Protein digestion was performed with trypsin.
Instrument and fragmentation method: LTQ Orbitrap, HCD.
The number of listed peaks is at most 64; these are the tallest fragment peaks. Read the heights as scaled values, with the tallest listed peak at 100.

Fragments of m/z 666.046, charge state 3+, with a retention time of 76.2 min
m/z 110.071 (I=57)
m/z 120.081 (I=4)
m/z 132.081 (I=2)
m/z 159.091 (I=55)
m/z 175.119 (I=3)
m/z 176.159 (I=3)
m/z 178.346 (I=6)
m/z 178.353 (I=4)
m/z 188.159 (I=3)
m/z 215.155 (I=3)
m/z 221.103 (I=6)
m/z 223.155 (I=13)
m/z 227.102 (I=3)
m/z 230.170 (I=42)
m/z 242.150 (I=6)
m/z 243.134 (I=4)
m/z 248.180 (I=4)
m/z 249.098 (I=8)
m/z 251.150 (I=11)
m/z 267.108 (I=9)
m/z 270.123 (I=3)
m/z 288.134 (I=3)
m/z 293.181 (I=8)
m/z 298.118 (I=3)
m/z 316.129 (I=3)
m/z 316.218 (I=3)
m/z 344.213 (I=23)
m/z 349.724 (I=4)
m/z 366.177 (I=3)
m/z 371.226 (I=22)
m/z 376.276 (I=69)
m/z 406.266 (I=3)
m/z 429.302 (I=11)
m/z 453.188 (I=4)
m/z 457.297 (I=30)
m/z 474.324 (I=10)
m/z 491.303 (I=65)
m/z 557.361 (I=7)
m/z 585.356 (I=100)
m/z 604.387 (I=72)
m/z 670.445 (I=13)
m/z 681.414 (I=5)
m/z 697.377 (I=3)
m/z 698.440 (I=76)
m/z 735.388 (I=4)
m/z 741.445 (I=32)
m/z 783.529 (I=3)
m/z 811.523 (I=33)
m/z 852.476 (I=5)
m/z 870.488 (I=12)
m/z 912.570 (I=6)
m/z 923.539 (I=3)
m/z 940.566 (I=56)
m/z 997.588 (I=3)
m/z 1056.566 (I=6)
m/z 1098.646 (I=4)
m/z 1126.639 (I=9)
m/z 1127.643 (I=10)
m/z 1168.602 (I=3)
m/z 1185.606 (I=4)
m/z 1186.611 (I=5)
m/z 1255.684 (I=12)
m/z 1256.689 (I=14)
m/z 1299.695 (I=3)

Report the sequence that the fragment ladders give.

Precursor (3+) at m/z 666.046: neutral mass 1995.116 Da.

The y ladder begins at 19.018 (water plus a proton) and is read from the C-terminus:
y1 376.276: +357.258 = K(+229.16)
y2 491.303: +115.027 = D
y3 604.387: +113.084 = L/I
y4 741.445: +137.058 = H
y5 870.488: +129.043 = E
y6 1056.566: +186.078 = W
y7 1185.606: +129.040 = E
Difference between MH+ and the last y ion: 810.52 = residues left unassigned

The b series goes from the N-terminus, and its starting value is a proton (1.007):
b1 344.213: +343.206 = N with the terminal +229.16
b2 457.297: +113.084 = L/I
b3 585.356: +128.059 = Q
b4 698.440: +113.084 = L/I
b5 811.523: +113.083 = L/I
b6 940.566: +129.043 = E
b7 1126.639: +186.073 = W
b8 1255.684: +129.045 = E

The matched sequence, (+229.16)-NIQIIEWEHLDK(+229.16), has a theoretical mass of 1995.120 Da. The masses do not tell L from I, so that choice is not read from the ladders.

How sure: high
Ion assignments: {"y1": 376.276, "y2": 491.303, "y3": 604.387, "y4": 741.445, "y4 2+": 371.226, "y5": 870.488, "y6": 1056.566, "y7": 1185.606, "b1": 344.213, "b2": 457.297, "b3": 585.356, "b4": 698.440, "b5": 811.523, "b6": 940.566, "b7": 1126.639, "b8": 1255.684, "y5-H2O": 852.476, "b4-NH3": 681.414, "b6-NH3": 923.539, "a1": 316.218, "a2": 429.302, "a3": 557.361, "a4": 670.445, "a5": 783.529, "a6": 912.570, "a7": 1098.646, "HL-CO internal": 223.155, "IQ internal": 242.150, "IE internal": 243.134, "EH-H2O internal": 249.098, "HL internal": 251.150, "EH internal": 267.108, "EW-CO internal": 288.134, "EW-H2O internal": 298.118, "EW internal": 316.129, "HLD internal": 366.177, "WEH internal": 453.188, "imm H": 110.071, "imm W": 159.091, "intact tag": 230.170, "b7 isotope": 1127.643, "y7 isotope": 1186.611, "b8 isotope": 1256.689}